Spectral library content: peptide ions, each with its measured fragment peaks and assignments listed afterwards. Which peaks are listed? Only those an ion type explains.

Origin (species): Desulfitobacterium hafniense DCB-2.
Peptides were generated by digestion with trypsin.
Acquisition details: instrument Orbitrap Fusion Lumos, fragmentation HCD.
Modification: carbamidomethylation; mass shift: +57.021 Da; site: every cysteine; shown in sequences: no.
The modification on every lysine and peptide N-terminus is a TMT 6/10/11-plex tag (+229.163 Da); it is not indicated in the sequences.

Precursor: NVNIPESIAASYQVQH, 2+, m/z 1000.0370
557.330: 1.00 "b3"
670.415: 0.98 "b4"
156.078: 0.60 "y1"
642.420: 0.35 "a4"
267.111: 0.32 "y2-NH3"
344.217: 0.29 "b1"
983.544: 0.26 "b7"
110.072: 0.25 "imm. H"
443.286: 0.23 "b2"
296.127: 0.19 "internal PES-H2O"
314.138: 0.19 "internal PES"
136.077: 0.18 "imm. Y"
965.533: 0.17 "b7-H2O"
266.127: 0.15 "y2-H2O"
230.172: 0.14 "tag ion"
415.291: 0.14 "a2"
896.512: 0.13 "b6"
227.105: 0.12 "internal PE"
292.132: 0.11 "internal YQ"
1168.669: 0.11 "b9 13C"
529.335: 0.10 "a3"
1097.632: 0.09 "b8 13C"
223.110: 0.09 "internal SY-CO"
1167.666: 0.09 "b9"
1096.630: 0.08 "b8"
284.138: 0.07 "y2"
316.221: 0.07 "a1"
1239.706: 0.07 "b10 13C"
383.208: 0.06 "y3"
1326.739: 0.05 "b11 13C"
379.165: 0.05 "internal SYQ"
1238.704: 0.05 "b10"
494.240: 0.05 "y4-NH3"
427.223: 0.04 "internal IPES"
251.105: 0.04 "internal SY"
1325.736: 0.04 "b11"
101.072: 0.04 "imm. Q"
498.261: 0.04 "internal PESIA"
1307.726: 0.04 "b11-H2O"
228.136: 0.04 "internal NI"
653.388: 0.04 "b4-NH3"
955.549: 0.03 "a7"
569.299: 0.03 "internal PESIAA"
200.141: 0.03 "internal NI-CO"
1078.619: 0.03 "b8-H2O"
272.163: 0.03 "internal SIA"
199.110: 0.03 "internal PE-CO"
761.363: 0.02 "y6"
656.331: 0.02 "y12-H2O(2+)"
356.196: 0.02 "internal QVQ"
391.201: 0.02 "internal YQV"
868.516: 0.02 "a6"
450.202: 0.02 "internal ASYQ"
230.116: 0.02 "internal AAS"
674.332: 0.02 "y5"
1068.634: 0.02 "a8"
493.255: 0.02 "y4-H2O"
325.190: 0.02 "internal NIP"
212.105: 0.02 "internal AAS-H2O"
1150.641: 0.02 "b9-NH3"
879.486: 0.02 "b6-NH3"
Match confidence: 99%

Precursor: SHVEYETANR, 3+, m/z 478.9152
454.266: 1.00 "b2"
461.252: 0.28 "y4"
753.360: 0.28 "y6"
426.271: 0.23 "a2"
317.206: 0.22 "b1"
110.072: 0.20 "imm. H"
590.296: 0.20 "y5"
136.077: 0.18 "imm. Y"
230.173: 0.18 "tag ion"
882.404: 0.16 "y7"
227.637: 0.15 "b2(2+)"
175.121: 0.13 "y1"
341.694: 0.12 "b4(2+)"
102.056: 0.11 "imm. E"
682.380: 0.10 "b4"
553.336: 0.10 "b3"
436.256: 0.09 "b2-H2O"
272.138: 0.09 "y2-NH3"
265.121: 0.08 "internal EY-CO"
360.203: 0.08 "y3"
864.394: 0.07 "y7-H2O"
572.285: 0.07 "y5-H2O"
277.172: 0.06 "b3(2+)"
293.116: 0.05 "internal EY"
525.341: 0.04 "a3"
289.210: 0.04 "a1"
343.176: 0.04 "y3-NH3"
289.165: 0.04 "y2"
158.094: 0.03 "y1-NH3"
444.225: 0.03 "y4-NH3"
213.089: 0.03 "internal ET-H2O"
201.125: 0.03 "internal VE-CO"
231.100: 0.03 "internal ET"
229.121: 0.03 "internal VE"
275.105: 0.02 "internal EY-H2O"
654.385: 0.02 "a4"
376.154: 0.02 "internal YET-H2O"
735.350: 0.02 "y6-H2O"
394.165: 0.02 "internal YET"
981.474: 0.02 "y8"
173.094: 0.02 "internal TA"
736.338: 0.02 "y6-NH3"
423.226: 0.01 "b5(2+)"
145.099: 0.01 "internal TA-CO"
112.088: 0.01 "imm. R-NH3"
186.089: 0.01 "internal AN"
Match confidence: 99%

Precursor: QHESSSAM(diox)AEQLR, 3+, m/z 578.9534
495.293: 1.00 "b2"
358.232: 0.80 "b1"
312.672: 0.80 "b3(2+)"
356.188: 0.61 "b4(2+)"
248.150: 0.58 "b2(2+)"
175.121: 0.43 "y1"
110.072: 0.37 "imm. H"
434.216: 0.35 "b6-H2O(2+)"
102.056: 0.32 "imm. E"
347.183: 0.28 "b4-H2O(2+)"
390.699: 0.25 "b5-H2O(2+)"
467.298: 0.25 "a2"
624.335: 0.24 "b3"
330.237: 0.21 "a1"
230.172: 0.19 "tag ion"
469.734: 0.15 "b7-H2O(2+)"
780.385: 0.15 "b5-H2O"
399.705: 0.14 "b5(2+)"
711.368: 0.13 "b4"
779.378: 0.12 "y6"
288.206: 0.12 "y2"
158.094: 0.12 "y1-NH3"
271.179: 0.11 "y2-NH3"
443.222: 0.10 "b6(2+)"
616.347: 0.10 "y5"
798.401: 0.09 "b5"
867.423: 0.09 "b6-H2O"
850.415: 0.08 "y7"
938.452: 0.07 "b7-H2O"
399.239: 0.07 "y3-NH3"
267.111: 0.07 "internal HE"
201.089: 0.07 "internal AE"
937.447: 0.07 "y8"
596.341: 0.06 "a3"
885.434: 0.06 "b6"
479.241: 0.05 "b7(2+) 13C"
478.740: 0.05 "b7(2+)"
545.309: 0.05 "y4"
957.473: 0.04 "b7 13C"
956.469: 0.04 "b7"
928.475: 0.04 "a7"
1111.511: 0.04 "y10"
Match confidence: 90%

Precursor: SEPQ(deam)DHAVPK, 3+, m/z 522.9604
473.333: 1.00 "y2"
787.373: 0.91 "b5"
110.072: 0.51 "imm. H"
462.720: 0.44 "b6(2+)"
446.249: 0.19 "b2"
376.279: 0.18 "y1"
230.172: 0.16 "tag ion"
572.402: 0.13 "y3"
672.346: 0.12 "b4"
498.239: 0.10 "b7(2+)"
453.715: 0.07 "b6-H2O(2+)"
643.439: 0.07 "y4"
225.100: 0.06 "internal DH-CO"
644.350: 0.04 "a4"
317.205: 0.04 "b1"
209.105: 0.04 "internal HA"
253.095: 0.04 "internal DH"
324.133: 0.03 "internal DHA"
237.170: 0.03 "y2(2+)"
418.254: 0.03 "a2"
342.132: 0.03 "internal PQ(deam)D"
769.362: 0.03 "b5-H2O"
924.433: 0.02 "b6"
543.302: 0.02 "b3"
181.110: 0.02 "internal HA-CO"
995.470: 0.02 "b7"
479.192: 0.02 "internal PQ(deam)DH"
489.234: 0.01 "b7-H2O(2+)"
227.104: 0.01 "internal EP"
550.229: 0.01 "internal PQ(deam)DHA"
Match confidence: 99%

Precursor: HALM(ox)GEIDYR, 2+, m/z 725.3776
338.185: 1.00 "y2"
230.172: 0.34 "tag ion"
1048.571: 0.23 "b8-CH4SO"
339.237: 0.22 "a1"
438.271: 0.21 "b2"
367.233: 0.21 "b1"
693.379: 0.17 "precursor-CH4SO(2+)"
175.120: 0.17 "y1"
1019.523: 0.15 "y9-CH4SO"
551.356: 0.12 "b3"
820.458: 0.10 "b6-CH4SO"
321.159: 0.10 "y2-NH3"
136.077: 0.08 "imm. Y"
948.485: 0.07 "y8-CH4SO"
523.361: 0.06 "a3"
752.363: 0.05 "y6"
634.393: 0.05 "b4-CH4SO"
835.401: 0.05 "y7-CH4SO"
158.094: 0.04 "y1-NH3"
410.275: 0.04 "a2"
566.298: 0.03 "y4"
933.544: 0.03 "b7-CH4SO"
691.415: 0.03 "b5-CH4SO"
1112.569: 0.03 "b8"
110.072: 0.02 "imm. H"
453.213: 0.02 "y3"
436.187: 0.02 "y3-NH3"
884.457: 0.02 "b6"
187.073: 0.01 "internal GE"
112.088: 0.01 "imm. R-NH3"
320.174: 0.01 "y2-H2O"
Match confidence: 99%